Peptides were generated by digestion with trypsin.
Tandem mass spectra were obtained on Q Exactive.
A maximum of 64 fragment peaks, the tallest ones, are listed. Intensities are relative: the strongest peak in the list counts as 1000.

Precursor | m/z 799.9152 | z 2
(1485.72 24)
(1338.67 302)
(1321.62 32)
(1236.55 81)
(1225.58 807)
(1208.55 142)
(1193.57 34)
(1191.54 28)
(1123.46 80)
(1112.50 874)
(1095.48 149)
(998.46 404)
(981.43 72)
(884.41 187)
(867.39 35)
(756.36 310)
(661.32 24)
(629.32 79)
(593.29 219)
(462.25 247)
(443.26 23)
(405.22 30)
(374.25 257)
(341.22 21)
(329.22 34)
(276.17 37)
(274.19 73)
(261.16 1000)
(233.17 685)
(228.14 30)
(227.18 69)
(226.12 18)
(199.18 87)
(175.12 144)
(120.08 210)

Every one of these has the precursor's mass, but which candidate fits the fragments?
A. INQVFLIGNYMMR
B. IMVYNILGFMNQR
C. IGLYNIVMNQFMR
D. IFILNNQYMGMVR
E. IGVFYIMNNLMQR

Choice D (IFILNNQYMGMVR). The b and y ions that match come to 4 for A, 2 for B, 2 for C, 12 for D and 2 for E.

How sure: very strong
Fragment ions: immonium F (120.08) | y1 (175.12) | IL-CO internal (199.18) | IL internal (227.18) | LN internal (228.14) | a2 (233.17) | b2 (261.16) | y2 (274.19) | ILN internal (341.22) | b3 (374.25) | y4 (462.25) | y5 (593.29) | y11-NH3++ (661.32) | y6 (756.36) | y7-NH3 (867.39) | y7 (884.41) | y8-NH3 (981.43) | y8 (998.46) | y9-NH3 (1095.48) | y9 (1112.50) | y10-NH3 (1208.55) | y10 (1225.58) | y11 (1338.67)